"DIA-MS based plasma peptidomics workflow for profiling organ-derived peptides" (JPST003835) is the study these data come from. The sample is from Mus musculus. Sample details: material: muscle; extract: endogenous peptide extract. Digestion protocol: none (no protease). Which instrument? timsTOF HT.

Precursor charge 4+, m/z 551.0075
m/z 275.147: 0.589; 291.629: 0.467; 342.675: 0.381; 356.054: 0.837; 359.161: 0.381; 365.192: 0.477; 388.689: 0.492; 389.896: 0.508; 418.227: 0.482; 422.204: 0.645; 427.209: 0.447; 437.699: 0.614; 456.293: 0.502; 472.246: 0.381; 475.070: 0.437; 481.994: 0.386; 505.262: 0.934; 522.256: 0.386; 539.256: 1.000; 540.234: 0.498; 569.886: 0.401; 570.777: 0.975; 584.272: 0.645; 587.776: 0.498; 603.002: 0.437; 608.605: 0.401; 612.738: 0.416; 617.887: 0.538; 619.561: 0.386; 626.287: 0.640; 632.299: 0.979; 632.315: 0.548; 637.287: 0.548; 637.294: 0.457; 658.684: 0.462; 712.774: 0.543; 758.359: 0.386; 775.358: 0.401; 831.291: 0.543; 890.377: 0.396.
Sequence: YKPQEEYPDLSKHNNHMA
Confidence: 60%
Other candidates: n/a
Marked peaks: 539.26 (b(13)+++), 632.30 (b(10)++), 637.29 (y(16)+++), 775.36 (b(6))